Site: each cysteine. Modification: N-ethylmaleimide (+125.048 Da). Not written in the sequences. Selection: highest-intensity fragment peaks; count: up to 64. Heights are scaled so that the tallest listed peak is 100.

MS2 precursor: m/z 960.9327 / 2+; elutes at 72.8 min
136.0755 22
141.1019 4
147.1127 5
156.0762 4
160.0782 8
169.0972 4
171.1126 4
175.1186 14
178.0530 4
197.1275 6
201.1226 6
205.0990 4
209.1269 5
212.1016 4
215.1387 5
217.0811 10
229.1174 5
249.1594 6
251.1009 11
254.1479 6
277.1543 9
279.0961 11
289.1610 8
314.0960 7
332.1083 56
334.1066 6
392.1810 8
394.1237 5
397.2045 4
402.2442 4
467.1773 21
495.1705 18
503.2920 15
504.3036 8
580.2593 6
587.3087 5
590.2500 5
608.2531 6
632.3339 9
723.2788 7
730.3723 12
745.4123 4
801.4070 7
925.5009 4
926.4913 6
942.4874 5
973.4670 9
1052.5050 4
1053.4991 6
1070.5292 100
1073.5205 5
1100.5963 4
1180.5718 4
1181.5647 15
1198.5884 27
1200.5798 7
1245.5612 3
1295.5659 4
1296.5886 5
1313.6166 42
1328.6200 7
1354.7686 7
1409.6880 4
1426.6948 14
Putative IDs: {"TDDYLDQPCLETINR": "99%"}
PTMs: only the fixed ones
Chemical formula: C81H125N21O31S
Calculated monoisotopic mass: 1919.8571 Da
Precursor error: -3.3 ppm
Share of listed intensity explained: 77%
Backbone bonds with an ion: 13 of 14
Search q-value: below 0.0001
Order not fixed by the main ion series: T1-D2
Peak assignments:
| m/z | ion |
|---|---|
| 175.1186 | y1 |
| 289.1610 | y2 |
| 402.2442 | y3 |
| 503.2920 | y4 |
| 632.3339 | y5 |
| 745.4123 | y6 |
| 973.4670 | y7 |
| 1070.5292 | y8 |
| 1198.5884 | y9 |
| 1313.6166 | y10 |
| 1426.6948 | y11 |
| 217.0811 | b2 |
| 332.1083 | b3 |
| 495.1705 | b4 |
| 608.2531 | b5 |
| 723.2788 | b6 |
| 1052.5050 | y8-H2O |
| 1053.4991 | y8-NH3 |
| 1180.5718 | y9-H2O |
| 1181.5647 | y9-NH3 |
| 1296.5886 | y10-NH3 |
| 314.0960 | b3-H2O |
| 590.2500 | b5-H2O |
| 467.1773 | a4 |
| 580.2593 | a5 |
| 197.1275 | int. TI-H2O |
| 201.1226 | int. LD-CO |
| 215.1387 | int. TI |
| 229.1174 | int. LD |
| 249.1594 | int. YL-CO |
| 251.1009 | int. DY-CO |
| 277.1543 | int. YL |
| 279.0961 | int. DY |
| 392.1810 | int. DYL |
| 394.1237 | int. DDY |
| 136.0755 | Imm-Y |

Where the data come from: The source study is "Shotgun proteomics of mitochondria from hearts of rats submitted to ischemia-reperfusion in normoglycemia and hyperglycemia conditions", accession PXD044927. Organism of origin: Rattus norvegicus. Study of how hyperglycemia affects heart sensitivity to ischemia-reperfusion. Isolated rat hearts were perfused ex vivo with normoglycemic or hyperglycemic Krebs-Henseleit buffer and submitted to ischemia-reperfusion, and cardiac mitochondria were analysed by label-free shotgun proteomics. Sample conditions: material: cardiac mitochondria; treatment: ex vivo ischemia-reperfusion; medium: hyperglycemic Krebs-Henseleit buffer. The digest was prepared with trypsin. Mass spectrometer used: Q Exactive HF.